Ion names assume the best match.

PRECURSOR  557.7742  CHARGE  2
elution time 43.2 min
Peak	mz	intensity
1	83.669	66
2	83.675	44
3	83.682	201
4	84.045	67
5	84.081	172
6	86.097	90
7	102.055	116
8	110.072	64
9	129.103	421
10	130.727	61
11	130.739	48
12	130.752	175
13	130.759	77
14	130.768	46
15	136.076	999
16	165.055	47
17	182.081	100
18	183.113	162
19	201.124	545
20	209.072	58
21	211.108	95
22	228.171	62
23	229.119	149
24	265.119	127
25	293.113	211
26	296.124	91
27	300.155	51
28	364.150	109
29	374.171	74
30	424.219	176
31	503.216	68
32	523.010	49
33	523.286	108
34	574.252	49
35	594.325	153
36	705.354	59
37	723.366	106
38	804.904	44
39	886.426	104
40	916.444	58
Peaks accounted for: 136.08 Imm-Y, 201.12 a2, 293.11 int. YE, 424.22 y3, 84.08 Imm-K-NH3, 594.33 y5, 229.12 b2, 265.12 int. YE-CO, 102.06 a1, 364.15 int. YEA, 523.29 y4, 723.37 y6, 886.43 y7, 182.08 y1, 211.11 b2-H2O, 296.12 y2, 374.17 b3-H2O, 503.22 b4-H2O, 84.05 Imm-E-H2O, 228.17 int. VK, 705.35 y6-H2O, 916.44 b8-NH3, 300.16 int. EAV, 574.25 b5-H2O
Possible identities:
* EVYEAVKNY	confident, 99%
Calculated monoisotopic mass: 1113.5342 Da; Error: -0.4 ppm; Share of listed intensity explained: 70%; Bonds covered: 7 of 8; Protein's organism: Homo sapiens; Measured neutral mass: 1113.534 Da; Stretches of unproven order: E1-V2

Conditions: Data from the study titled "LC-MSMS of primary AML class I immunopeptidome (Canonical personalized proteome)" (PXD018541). The origin of the sample is Homo sapiens. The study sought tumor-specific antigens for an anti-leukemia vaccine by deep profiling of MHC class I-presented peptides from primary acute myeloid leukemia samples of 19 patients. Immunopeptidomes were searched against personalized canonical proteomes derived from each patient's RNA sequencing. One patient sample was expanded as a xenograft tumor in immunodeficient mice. Recorded for this sample: material: leukemic blasts; clinical group: acute myeloid leukemia; extract: MHC class I peptides. The peptides under study were measured in the absence of a protease digestion step. Mass spectrometer: Q Exactive HF.